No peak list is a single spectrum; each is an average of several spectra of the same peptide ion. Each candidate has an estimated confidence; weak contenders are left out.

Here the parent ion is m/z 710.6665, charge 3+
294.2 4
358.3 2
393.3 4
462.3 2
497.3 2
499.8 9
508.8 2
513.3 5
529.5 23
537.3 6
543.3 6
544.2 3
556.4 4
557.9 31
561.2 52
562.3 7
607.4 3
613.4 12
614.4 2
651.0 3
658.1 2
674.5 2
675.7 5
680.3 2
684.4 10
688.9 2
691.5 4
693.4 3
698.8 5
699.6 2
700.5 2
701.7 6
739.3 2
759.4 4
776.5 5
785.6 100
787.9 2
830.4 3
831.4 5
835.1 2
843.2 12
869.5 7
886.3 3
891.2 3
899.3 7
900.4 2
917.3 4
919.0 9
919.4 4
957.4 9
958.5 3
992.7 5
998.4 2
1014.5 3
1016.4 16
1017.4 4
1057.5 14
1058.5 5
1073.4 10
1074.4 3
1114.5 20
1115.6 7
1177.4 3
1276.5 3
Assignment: M[+15.9949]GQEVPGDSVGPEFAGYVFK
Est. probability: 99%
Not ruled out: none found
Modifications: oxidation on M1
Elemental formula: C96H140N22O31S
Monoisotopic mass: 2128.9776 Da
Bonds covered: 11 of 19
Residues the ladder does not order: M1-V5, P6-D8, P12-E13, F19-K20
Interpreted peaks: y2 = 294.2, y3 = 393.3, y4 = 556.4, y5 = 613.4, y6 = 684.4, y7 = 831.4, y9 = 1057.5, y9++ = 529.5, y10 = 1114.5, y10++ = 557.9, y11++ = 607.4, y12++ = 651.0, y15++ = 785.6, b5 = 561.2, b8 = 830.4, b9 = 917.3, b10 = 1016.4, b10++ = 508.8, b11 = 1073.4, b11++ = 537.3, b15++ = 759.4, b16++ = 787.9, b17++ = 869.5, b18++ = 919.0, b10-H2O = 998.4, b10-H2O++ = 499.8, b5 isotope = 562.3, y5 isotope = 614.4, b10 isotope = 1017.4, y9 isotope = 1058.5, b11 isotope = 1074.4, y10 isotope = 1115.6

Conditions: The sample was sourced from Schizosaccharomyces pombe. Dissociation method: CID. MS2 resolution: low (0.5 m/z tolerance).